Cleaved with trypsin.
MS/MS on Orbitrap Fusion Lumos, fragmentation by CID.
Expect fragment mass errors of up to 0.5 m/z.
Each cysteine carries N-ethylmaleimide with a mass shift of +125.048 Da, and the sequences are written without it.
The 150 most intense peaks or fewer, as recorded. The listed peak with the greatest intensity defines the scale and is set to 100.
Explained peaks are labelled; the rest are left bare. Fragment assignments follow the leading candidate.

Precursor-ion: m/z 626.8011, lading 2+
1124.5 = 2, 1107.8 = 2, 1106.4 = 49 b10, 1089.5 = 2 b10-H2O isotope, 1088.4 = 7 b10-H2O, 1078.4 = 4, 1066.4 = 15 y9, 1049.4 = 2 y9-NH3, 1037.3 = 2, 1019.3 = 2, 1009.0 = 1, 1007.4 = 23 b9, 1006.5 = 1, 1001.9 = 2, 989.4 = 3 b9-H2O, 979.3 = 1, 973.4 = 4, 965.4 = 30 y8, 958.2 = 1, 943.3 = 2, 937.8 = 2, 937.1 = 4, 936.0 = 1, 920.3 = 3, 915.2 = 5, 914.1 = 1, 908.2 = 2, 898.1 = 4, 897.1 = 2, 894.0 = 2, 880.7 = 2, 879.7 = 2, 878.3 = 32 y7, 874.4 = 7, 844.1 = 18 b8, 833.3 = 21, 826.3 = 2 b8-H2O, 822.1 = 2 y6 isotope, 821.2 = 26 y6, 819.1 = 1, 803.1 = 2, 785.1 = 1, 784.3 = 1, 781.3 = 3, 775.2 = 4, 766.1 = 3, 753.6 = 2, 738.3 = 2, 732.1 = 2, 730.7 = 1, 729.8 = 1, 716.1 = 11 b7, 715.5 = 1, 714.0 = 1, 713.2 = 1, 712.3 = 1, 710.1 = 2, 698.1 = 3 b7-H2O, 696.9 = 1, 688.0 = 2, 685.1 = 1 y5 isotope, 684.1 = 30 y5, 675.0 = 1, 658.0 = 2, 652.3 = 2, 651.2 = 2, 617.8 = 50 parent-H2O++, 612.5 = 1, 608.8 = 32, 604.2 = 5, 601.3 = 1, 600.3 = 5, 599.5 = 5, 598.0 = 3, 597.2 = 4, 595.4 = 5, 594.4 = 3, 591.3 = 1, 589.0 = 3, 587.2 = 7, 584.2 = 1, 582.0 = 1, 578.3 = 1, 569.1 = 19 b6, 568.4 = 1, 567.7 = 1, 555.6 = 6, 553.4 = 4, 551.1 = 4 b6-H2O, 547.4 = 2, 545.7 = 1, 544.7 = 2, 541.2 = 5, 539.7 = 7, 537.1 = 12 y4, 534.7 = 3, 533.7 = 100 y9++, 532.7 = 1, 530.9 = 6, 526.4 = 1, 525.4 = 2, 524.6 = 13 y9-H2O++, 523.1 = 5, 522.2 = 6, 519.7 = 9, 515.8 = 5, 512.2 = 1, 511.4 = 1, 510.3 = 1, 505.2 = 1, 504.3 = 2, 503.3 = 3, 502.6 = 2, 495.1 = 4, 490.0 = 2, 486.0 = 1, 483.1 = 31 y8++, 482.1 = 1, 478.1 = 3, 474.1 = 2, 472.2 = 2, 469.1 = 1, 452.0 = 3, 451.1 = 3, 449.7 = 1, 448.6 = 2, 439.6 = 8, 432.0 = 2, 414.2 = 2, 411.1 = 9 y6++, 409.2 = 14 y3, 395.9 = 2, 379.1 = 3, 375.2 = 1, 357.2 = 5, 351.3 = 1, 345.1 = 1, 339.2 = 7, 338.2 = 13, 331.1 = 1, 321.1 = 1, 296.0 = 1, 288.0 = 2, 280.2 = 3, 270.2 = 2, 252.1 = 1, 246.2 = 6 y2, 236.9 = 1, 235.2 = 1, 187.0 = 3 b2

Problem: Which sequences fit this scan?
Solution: GETSGHFQYVK
Estimated confidence: 99%
Alternative assignments: -

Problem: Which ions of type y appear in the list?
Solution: y2, y3, y4, y5, y6, y7, y8 and y9.

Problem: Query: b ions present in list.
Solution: b2, b6, b7, b8, b9 and b10.

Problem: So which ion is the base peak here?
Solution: The signal at m/z 533.7 corresponds to y9++, namely the last 9 residues (TSGHFQYVK), charge 2+.